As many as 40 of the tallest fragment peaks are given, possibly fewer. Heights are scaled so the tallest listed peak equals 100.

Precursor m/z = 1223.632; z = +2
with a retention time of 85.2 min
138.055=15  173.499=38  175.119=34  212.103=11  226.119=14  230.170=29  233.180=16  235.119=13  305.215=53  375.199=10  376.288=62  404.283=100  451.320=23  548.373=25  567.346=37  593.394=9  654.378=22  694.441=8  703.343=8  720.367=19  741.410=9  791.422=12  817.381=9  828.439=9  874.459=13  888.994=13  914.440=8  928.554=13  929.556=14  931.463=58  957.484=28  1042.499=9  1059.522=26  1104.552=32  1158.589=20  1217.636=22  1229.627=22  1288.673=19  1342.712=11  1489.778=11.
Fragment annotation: 175.119 (y1), 375.199 (y3), 720.367 (y6), 931.463 (y8), 1059.522 (y9), 1158.589 (y10), 1229.627 (y11), 1342.712 (y12), 1489.778 (y13), 404.283 (b1), 567.346 (b2), 654.378 (b3), 741.410 (b4), 828.439 (b5), 957.484 (b6), 1104.552 (b7), 1217.636 (b8), 1288.673 (b9), 703.343 (y6-NH3), 817.381 (y7-NH3), 914.440 (y8-NH3), 1042.499 (y9-NH3), 376.288 (a1), 212.103 (int. PN), 226.119 (int. QP), 305.215 (whole tag)
Shortlist:
* [TMTpro]-VYSSSEFLAVQPNPTFAER	near certain
Intensity explained: 73%
Cleavages seen: 14 of 18
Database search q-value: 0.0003
Protein: non-specific serine/threonine protein kinase (Mast3, A0A8I6A5R8)
Species: Rattus norvegicus
Residues whose order the peaks leave open: P12-N13, P14-F16, A17-E18
Probably mixed in: [TMTpro]-STSGPGM[Oxidation]PM[Oxidation]NWPQFEEWNPDLPHTAAK[TMTpro] (3+, m/z 1222.59): 451.320 (y1), 593.394 (y3), 694.441 (y4), 791.422 (b6), 928.554 (y6)

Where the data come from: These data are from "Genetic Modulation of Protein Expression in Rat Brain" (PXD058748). Sample organism: Rattus norvegicus. Recorded for this sample: material: whole brain. Digestion was done with trypsin. Run on Orbitrap Fusion, fragmented with HCD.